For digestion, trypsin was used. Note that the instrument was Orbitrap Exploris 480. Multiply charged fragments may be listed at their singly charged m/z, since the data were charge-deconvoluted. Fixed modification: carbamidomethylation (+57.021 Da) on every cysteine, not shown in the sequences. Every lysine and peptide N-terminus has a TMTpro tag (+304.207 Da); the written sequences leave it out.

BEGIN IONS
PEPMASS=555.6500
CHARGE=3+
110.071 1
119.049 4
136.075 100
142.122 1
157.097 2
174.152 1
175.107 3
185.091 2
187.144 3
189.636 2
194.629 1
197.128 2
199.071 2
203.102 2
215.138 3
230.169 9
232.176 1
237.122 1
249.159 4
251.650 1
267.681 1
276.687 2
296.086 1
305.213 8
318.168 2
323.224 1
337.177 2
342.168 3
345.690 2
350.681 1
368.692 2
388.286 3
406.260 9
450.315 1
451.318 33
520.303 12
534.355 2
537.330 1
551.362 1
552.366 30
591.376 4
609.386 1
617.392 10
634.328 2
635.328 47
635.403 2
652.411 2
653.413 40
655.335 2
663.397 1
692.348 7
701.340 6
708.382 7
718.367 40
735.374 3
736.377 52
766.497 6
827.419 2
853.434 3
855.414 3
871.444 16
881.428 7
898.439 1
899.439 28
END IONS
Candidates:
* TNDTYLTTK 50%
* TNDTYITTK 50%
What each peak is (first sequence):
immonium Y: 136.075
b4: 736.377
b3: 635.328
y3: 653.413
b4-H2O: 718.367
y1: 451.318
y2: 552.366
b5: 899.439
a5: 871.444
b2: 520.303
b1: 406.260
whole tag: 305.213
a4: 708.382
b5-H2O: 881.428
y4: 766.497
internal LT: 215.138
internal TT-CO: 175.107
internal LT-CO: 187.144
internal TT-H2O: 185.091
internal LT-H2O: 197.128
y3-H2O: 635.403
y2^2: 276.687
y2-H2O: 534.355
internal TT: 203.102
y2-H2O^2: 267.681